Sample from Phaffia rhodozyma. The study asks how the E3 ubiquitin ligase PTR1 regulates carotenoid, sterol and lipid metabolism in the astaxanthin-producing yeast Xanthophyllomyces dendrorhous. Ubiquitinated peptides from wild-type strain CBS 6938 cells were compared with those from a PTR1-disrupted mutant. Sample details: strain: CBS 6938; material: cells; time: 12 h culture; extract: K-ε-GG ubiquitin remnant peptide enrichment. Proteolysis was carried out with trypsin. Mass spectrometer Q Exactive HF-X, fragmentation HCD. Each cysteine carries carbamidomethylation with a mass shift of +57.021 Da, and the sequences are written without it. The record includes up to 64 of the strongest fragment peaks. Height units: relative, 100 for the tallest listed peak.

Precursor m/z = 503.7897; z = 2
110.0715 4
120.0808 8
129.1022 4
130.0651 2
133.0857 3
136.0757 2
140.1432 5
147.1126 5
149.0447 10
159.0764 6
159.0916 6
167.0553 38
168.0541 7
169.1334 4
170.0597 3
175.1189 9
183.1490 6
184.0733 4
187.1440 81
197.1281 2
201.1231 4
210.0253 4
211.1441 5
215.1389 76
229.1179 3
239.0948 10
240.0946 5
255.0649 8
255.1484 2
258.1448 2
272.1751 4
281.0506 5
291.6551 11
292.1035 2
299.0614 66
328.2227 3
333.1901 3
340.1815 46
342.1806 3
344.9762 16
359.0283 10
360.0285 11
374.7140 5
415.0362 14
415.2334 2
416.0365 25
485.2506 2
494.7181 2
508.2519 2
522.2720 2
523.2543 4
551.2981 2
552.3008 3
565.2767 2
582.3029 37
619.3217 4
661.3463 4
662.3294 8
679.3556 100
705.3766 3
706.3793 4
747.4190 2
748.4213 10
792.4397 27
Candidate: TLLPPFYR
Match probability: 0.98
Modifications: none
Precursor mass error: +0.1 ppm
Protein: Predicted importin 9 (A0A0F7SGH0)
Protein positions: 297-304
Observed mass: 1005.565 Da
Order not shown by the fragments: T1-L2, F6-Y7
Matched peaks:
120.0808,imm(F)
136.0757,imm(Y)
175.1189,y1
183.1490,int LP-CO
187.1440,a2
197.1281,b2-H2O
211.1441,int LP
215.1389,b2
291.6551,y4++
328.2227,b3
340.1815,y5++
342.1806,int PPF
485.2506,y3
565.2767,y4-NH3
582.3029,y4
662.3294,y5-NH3
679.3556,y5
792.4397,y6